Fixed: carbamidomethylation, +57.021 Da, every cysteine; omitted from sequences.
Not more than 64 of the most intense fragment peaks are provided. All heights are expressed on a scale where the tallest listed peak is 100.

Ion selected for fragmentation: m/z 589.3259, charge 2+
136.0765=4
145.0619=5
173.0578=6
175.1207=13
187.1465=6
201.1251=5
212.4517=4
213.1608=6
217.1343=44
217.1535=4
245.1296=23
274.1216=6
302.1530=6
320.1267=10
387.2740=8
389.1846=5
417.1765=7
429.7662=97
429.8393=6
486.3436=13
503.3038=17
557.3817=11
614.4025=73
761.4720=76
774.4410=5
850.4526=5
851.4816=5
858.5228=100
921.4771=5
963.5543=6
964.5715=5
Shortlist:
1. GDFPFGAVIVR (confidence 99%)
PTMs: none
Precursor mass error: +6.9 ppm
Explained intensity: 89%
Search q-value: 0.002
Order not shown by the fragments: G1-D2, I9-V10
Interpreted peaks: 145.0619 is a2, 173.0578 is b2, 175.1207 is y1, 213.1608 is VI internal, 217.1343 is FP-CO internal, 245.1296 is FP internal, 302.1530 is PFG internal, 320.1267 is b3, 387.2740 is y3, 389.1846 is a4, 417.1765 is b4, 429.7662 is y8²⁺, 486.3436 is y4, 503.3038 is y9²⁺, 557.3817 is y5, 614.4025 is y6, 761.4720 is y7, 858.5228 is y8

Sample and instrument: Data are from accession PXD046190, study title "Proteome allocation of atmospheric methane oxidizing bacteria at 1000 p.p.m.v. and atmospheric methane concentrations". The study's record names Methylocystis rosea SV97 and Methylocapsa palsarum. Experimental condition: strain: MG08; material: cells from filter culture. The protease here was trypsin. The instrument was Orbitrap Exploris 480, and the fragmentation method was HCD.